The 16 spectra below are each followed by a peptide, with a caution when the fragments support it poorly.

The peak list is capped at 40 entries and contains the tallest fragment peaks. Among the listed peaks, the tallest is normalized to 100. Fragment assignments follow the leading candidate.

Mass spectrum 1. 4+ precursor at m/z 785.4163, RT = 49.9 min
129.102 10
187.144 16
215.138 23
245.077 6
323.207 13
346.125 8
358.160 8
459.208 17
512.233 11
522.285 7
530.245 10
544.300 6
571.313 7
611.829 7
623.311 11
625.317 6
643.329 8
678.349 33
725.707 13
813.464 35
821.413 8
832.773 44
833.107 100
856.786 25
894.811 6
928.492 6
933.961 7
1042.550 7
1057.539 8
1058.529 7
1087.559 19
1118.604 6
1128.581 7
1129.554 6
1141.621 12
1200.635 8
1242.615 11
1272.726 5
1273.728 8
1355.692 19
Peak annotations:
- 1355.692: y12
- 678.349: y12++
- 933.961: y17++
- 1087.559: y20++
- 832.773: y23+++
- 215.138: b2
- 459.208: b4
- 643.329: b6
- 1272.726: b12
- 625.317: b6-H2O
- 1141.621: b11-H2O
- 571.313: b11-H2O++
- 187.144: a2
- 323.207: int. PPK
- 346.125: int. TDE
- 358.160: int. DEL
- 512.233: int. PEGEV
- 833.107: y23+++ isotope
- 1273.728: b12 isotope
First choice: LTDELAPPKPPLPEGEVPPPRPPPPEEKD, 0.60 / something else, 0.40

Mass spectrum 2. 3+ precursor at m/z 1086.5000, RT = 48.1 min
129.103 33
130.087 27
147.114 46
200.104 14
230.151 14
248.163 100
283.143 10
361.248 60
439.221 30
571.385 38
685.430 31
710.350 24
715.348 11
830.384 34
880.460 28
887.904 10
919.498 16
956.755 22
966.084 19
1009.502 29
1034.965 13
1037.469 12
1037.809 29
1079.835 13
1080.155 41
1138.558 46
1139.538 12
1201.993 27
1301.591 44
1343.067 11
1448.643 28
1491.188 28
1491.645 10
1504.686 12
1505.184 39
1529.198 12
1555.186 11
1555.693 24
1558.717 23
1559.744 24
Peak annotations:
- 147.114: y1
- 439.221: y3
- 710.350: y5
- 880.460: y7
- 1009.502: y8
- 1138.558: y9
- 715.348: y11++
- 1558.717: y12
- 830.384: y13++
- 887.904: y14++
- 1034.965: y16++
- 129.103: y1-H2O
- 130.087: y1-NH3
First choice: (+42.01)-KAYLRRAQC(+57.02)YMDTEQYEEAVRDYEK, 0.90
Monoisotopic mass: 3256.4917 Da

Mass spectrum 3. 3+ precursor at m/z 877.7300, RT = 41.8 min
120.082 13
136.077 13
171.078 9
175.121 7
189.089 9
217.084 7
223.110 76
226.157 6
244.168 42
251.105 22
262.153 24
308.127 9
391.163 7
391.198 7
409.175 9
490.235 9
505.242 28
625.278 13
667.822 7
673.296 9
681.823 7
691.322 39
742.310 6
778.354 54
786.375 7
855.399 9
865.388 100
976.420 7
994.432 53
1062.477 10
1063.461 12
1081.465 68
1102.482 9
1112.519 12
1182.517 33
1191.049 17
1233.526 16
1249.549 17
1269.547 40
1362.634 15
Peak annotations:
- 175.121: y1
- 262.153: y2
- 391.198: y3
- 505.242: y4
- 691.322: y5
- 778.354: y6
- 865.388: y7
- 994.432: y8
- 1081.465: y9
- 1182.517: y10
- 1269.547: y11
- 1102.482: b8
- 1249.549: b9
- 625.278: b9++
- 1362.634: b10
- 681.823: b10++
- 976.420: y8-H2O
- 1063.461: y9-H2O
- 171.078: int. ST-H2O
- 189.089: int. ST
- 217.084: int. SE
- 120.082: immonium F
- 136.077: immonium Y
First choice: EFYQARC(+57.02)FFLSTSESSWNESR, 0.99
Monoisotopic mass: 2630.1496 Da

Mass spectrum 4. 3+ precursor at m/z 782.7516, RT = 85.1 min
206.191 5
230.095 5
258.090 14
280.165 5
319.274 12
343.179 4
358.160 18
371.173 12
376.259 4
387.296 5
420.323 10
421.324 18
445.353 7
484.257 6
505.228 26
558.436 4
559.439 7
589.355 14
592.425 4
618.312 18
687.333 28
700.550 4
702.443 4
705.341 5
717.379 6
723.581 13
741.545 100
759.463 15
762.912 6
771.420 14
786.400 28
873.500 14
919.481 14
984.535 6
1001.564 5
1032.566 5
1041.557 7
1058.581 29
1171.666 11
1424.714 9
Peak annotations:
- 589.355: y5
- 702.443: y6
- 759.463: y7
- 873.500: y8
- 358.160: b3
- 505.228: b4
- 618.312: b5
- 705.341: b6
- 984.535: y9-H2O
- 1041.557: y10-H2O
- 762.912: y14-H2O++
- 687.333: b6-H2O
- 786.400: b7-H2O
- 371.173: int. PC(+57.02)I
- 484.257: int. PC(+57.02)IL
First choice: EDIFLSVPC(+57.02)ILGENGITDLIK, 0.90
Monoisotopic mass: 2345.2188 Da

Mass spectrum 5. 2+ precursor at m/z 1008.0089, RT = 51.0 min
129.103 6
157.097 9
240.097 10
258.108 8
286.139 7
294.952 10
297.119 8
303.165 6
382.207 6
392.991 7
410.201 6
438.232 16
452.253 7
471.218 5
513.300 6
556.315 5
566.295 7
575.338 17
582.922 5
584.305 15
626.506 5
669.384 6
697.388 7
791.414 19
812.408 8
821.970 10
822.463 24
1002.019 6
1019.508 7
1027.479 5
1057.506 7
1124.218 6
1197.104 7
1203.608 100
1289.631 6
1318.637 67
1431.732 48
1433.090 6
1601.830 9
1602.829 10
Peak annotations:
- 575.338: y5
- 791.414: y7
- 1203.608: y11
- 1318.637: y12
- 1431.732: y13
- 1601.830: y15
- 157.097: b2
- 286.139: b3
- 471.218: b5
- 584.305: b6
- 697.388: b7
- 812.408: b8
- 566.295: b6-H2O
- 129.103: a2
- 240.097: int. EQ-H2O
- 258.108: int. EQ
- 1602.829: y15 isotope
First choice: GVEQGLLDPSDISESLLDK, 0.99
Monoisotopic mass: 2014.0106 Da

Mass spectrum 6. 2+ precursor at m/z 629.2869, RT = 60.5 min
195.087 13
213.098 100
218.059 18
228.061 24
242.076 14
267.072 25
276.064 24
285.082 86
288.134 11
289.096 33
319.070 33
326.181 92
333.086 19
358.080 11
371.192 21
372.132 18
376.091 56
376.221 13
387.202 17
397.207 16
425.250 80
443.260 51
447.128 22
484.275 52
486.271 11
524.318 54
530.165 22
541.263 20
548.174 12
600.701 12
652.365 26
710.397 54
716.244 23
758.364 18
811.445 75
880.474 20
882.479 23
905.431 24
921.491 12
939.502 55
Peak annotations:
- 213.098: y2
- 326.181: y3
- 425.250: y4
- 524.318: y5
- 710.397: y6
- 811.445: y7
- 882.479: y8
- 939.502: y9
- 319.070: b2
- 376.091: b3
- 447.128: b4
- 548.174: b5
- 195.087: y2-H2O
- 921.491: y9-H2O
- 541.263: y10-H2O++
- 358.080: b3-H2O
- 530.165: b5-H2O
- 716.244: b6-H2O
- 218.059: int. C(+57.02)G
- 288.134: int. TW
- 289.096: int. C(+57.02)GA
- 387.202: int. TWV
- 486.271: int. TWVV
First choice: (+43.01)-DC(+57.02)GATWVVLGH, 0.99
Monoisotopic mass: 1256.5608 Da

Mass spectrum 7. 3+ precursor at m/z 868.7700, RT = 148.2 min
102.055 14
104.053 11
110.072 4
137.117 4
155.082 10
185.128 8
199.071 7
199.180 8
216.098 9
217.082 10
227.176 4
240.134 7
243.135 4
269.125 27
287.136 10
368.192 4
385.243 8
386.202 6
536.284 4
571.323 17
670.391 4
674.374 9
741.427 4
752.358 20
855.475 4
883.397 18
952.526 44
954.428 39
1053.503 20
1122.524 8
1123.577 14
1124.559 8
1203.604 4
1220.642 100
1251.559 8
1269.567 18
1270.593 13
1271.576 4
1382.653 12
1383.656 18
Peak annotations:
- 368.192: y3-NH3
- 102.055: immonium E
- 104.053: immonium M
- 110.072: immonium H
First choice: ITEM(+15.99)MMQLEVLTDVAC(+57.02)PKLTHK, 0.25 / ITEMM(+15.99)MQLEVLTDVAC(+57.02)PKLTHK, 0.15 / ITEMMM(+15.99)QLEVLTDVAC(+57.02)PKLTHK, 0.10 / something else, 0.50

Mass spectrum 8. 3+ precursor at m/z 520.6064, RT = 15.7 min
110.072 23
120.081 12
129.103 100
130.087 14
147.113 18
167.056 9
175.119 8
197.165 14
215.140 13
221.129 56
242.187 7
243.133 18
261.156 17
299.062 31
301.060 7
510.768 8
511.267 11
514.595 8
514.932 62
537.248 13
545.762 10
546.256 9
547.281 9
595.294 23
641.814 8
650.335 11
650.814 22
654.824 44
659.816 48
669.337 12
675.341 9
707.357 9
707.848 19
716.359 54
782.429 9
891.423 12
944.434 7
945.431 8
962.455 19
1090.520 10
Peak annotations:
- 147.113: y1
- 261.156: y2
- 675.341: y5
- 891.423: y7
- 962.455: y8
- 1090.520: y9
- 545.762: y9++
- 595.294: y10++
- 659.816: y11++
- 716.359: y12++
- 242.187: b2
- 650.335: b11++
- 707.357: b12++
- 129.103: y1-H2O
- 130.087: y1-NH3
- 944.434: y8-H2O
- 945.431: y8-NH3
- 537.248: y9-NH3++
- 650.814: y11-H2O++
- 707.848: y12-NH3++
- 641.814: b11-NH3++
- 514.932: precursor-NH3+++
- 215.140: int. LE-CO
- 243.133: int. LE
First choice: KLEVQATDREENK, 0.99
Monoisotopic mass: 1558.7951 Da

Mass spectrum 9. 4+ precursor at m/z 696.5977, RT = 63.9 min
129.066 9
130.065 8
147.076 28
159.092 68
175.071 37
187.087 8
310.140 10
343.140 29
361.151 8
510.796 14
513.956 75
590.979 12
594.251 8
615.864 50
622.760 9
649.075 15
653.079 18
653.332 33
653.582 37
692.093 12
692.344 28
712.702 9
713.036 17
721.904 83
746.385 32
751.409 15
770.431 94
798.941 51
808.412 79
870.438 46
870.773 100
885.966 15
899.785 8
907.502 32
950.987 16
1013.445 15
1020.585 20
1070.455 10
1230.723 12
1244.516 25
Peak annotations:
- 751.409: y6
- 907.502: y8
- 1020.585: y9
- 510.796: y9++
- 1230.723: y11
- 615.864: y11++
- 721.904: y13++
- 770.431: y14++
- 513.956: y14+++
- 798.941: y15++
- 594.251: b9++
- 1244.516: b10
- 622.760: b10++
- 692.093: precursor-H2O++++
- 692.344: precursor-NH3++++
- 310.140: int. PPD
- 159.092: immonium W
First choice: (+43.01)-SSWWTHVEMGPPDPILGVTEAFKR, 0.90
Monoisotopic mass: 2782.3537 Da

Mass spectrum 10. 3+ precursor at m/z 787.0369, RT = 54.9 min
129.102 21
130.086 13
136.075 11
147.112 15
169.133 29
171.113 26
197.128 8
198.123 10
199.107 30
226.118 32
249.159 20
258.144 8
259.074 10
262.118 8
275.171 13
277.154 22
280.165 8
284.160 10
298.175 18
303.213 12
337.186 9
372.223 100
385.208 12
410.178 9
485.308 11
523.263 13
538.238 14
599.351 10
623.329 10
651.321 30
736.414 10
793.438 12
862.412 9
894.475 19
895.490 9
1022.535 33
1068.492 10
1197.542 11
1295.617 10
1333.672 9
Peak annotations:
- 147.112: y1
- 275.171: y2
- 372.223: y3
- 485.308: y4
- 599.351: y5
- 736.414: y6
- 793.438: y7
- 894.475: y8
- 1022.535: y10
- 197.128: b2
- 284.160: b3
- 129.102: y1-H2O
- 130.086: y1-NH3
- 258.144: y2-NH3
- 169.133: a2
- 198.123: int. PQ-CO
- 226.118: int. PQ
- 262.118: int. FN
- 410.178: int. TGHN
First choice: PVSC(+57.02)FNIQ(+0.98)MC(+57.02)VGATGHNIPQK, 0.50 / PVSC(+57.02)FN(+0.98)IQMC(+57.02)VGATGHNIPQK, 0.50

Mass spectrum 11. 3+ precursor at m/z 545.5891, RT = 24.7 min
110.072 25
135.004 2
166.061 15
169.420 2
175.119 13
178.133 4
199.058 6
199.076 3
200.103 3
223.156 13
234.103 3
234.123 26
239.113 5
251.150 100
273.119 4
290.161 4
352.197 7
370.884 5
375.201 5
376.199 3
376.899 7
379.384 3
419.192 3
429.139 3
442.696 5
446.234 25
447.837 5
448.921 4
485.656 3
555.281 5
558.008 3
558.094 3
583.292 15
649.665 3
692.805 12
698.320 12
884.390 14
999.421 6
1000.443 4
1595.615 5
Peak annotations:
- 175.119: y1
- 375.201: y3
- 446.234: y4
- 583.292: y5
- 698.320: y6
- 884.390: y8
- 442.696: y8++
- 999.421: y9
- 692.805: y13++
- 251.150: b2
- 352.197: b3
- 223.156: a2
- 239.113: int. HT
- 273.119: int. TGN
- 110.072: immonium H
First choice: LHTGNLDGEDHAAER, 0.99
Monoisotopic mass: 1633.7445 Da

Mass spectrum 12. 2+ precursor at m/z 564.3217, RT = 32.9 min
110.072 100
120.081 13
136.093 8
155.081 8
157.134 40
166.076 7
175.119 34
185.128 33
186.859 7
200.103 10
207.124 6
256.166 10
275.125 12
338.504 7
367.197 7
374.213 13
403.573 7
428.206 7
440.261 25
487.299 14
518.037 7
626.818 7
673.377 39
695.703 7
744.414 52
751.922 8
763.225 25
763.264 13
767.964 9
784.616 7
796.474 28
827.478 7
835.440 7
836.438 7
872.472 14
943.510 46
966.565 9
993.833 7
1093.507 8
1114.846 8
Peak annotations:
- 175.119: y1
- 374.213: y3
- 487.299: y4
- 673.377: y5
- 744.414: y6
- 872.472: y7
- 943.510: y8
- 185.128: b2
- 256.166: b3
- 367.197: b4-NH3
- 157.134: a2
- 200.103: int. AQ
First choice: ALAQAWIAQR, 0.99
Monoisotopic mass: 1126.6247 Da

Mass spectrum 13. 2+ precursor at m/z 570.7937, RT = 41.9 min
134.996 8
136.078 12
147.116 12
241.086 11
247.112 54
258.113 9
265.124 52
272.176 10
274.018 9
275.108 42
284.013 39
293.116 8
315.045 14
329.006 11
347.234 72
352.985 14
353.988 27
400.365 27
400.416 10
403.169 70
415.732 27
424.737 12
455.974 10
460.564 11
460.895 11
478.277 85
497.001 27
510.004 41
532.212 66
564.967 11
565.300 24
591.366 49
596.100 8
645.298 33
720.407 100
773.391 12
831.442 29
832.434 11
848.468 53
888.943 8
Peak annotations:
- 147.116: y1
- 848.468: y7
- 424.737: y7++
- 293.116: b2
- 831.442: y7-NH3
- 275.108: b2-H2O
- 136.078: immonium Y
First choice: YEKGMQ(+0.98)QKK, 0.60 / YEKGMQQ(+0.98)KK, 0.25 / something else, 0.15

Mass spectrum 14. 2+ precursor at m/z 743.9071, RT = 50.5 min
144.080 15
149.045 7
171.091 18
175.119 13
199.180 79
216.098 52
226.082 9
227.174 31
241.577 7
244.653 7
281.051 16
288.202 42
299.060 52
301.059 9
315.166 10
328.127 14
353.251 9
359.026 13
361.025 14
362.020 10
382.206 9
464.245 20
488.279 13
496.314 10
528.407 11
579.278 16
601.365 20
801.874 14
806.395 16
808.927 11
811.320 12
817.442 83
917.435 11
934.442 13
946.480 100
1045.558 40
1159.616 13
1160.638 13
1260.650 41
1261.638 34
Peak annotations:
- 175.119: y1
- 288.202: y2
- 488.279: y4
- 601.365: y5
- 817.442: y7
- 946.480: y8
- 1045.558: y9
- 1159.616: y10
- 1260.650: y11
- 227.174: b2
- 199.180: a2
- 216.098: int. TN
- 315.166: int. TNV
First choice: LITNVESQ(+0.98)LAEIR, 0.99
Monoisotopic mass: 1485.8039 Da

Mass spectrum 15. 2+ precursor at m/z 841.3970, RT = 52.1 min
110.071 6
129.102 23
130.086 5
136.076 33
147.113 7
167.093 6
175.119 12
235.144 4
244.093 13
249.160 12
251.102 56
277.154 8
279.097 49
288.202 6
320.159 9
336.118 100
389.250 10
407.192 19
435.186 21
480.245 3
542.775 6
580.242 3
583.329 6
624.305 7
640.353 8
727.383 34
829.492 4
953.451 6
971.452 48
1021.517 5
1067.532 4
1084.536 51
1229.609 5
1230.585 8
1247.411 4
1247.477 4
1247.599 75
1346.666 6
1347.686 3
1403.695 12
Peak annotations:
- 583.329: y5
- 640.353: y6
- 727.383: y7
- 971.452: y9
- 1084.536: y10
- 542.775: y10++
- 1247.599: y11
- 624.305: y11++
- 1346.666: y12
- 1403.695: y13
- 279.097: b2
- 336.118: b3
- 435.186: b4
- 580.242: b5-H2O
- 251.102: a2
- 407.192: a4
- 249.160: int. YL-CO
- 277.154: int. YL
- 320.159: int. YGV
- 110.071: immonium H
- 136.076: immonium Y
First choice: DYGVYLEDSGHTLRG, 0.99
Monoisotopic mass: 1680.7744 Da

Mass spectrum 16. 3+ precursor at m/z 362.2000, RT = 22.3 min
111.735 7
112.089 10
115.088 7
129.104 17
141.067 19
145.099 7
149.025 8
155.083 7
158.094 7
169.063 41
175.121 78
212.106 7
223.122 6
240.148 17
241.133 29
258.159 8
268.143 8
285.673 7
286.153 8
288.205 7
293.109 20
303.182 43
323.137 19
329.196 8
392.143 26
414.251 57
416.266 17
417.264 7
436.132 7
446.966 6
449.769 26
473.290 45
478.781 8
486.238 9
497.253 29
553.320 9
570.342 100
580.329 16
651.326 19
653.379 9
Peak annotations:
- 175.121: y1
- 303.182: y2
- 416.266: y3
- 473.290: y4
- 570.342: y5
- 285.673: y5++
- 414.251: y7++
- 449.769: y8++
- 158.094: y1-NH3
- 286.153: y2-NH3
- 553.320: y5-NH3
- 169.063: b2-H2O
- 497.253: b5-H2O
- 651.326: b7-H2O
- 155.083: int. PG
- 240.148: int. TR-H2O
- 258.159: int. TR
- 329.196: int. ATR
- 112.089: immonium R-NH3
First choice: EGATRPGLQR, 0.99
Monoisotopic mass: 1083.5785 Da

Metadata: The sample material stems from Homo sapiens. Tandem mass spectra were obtained by HCD.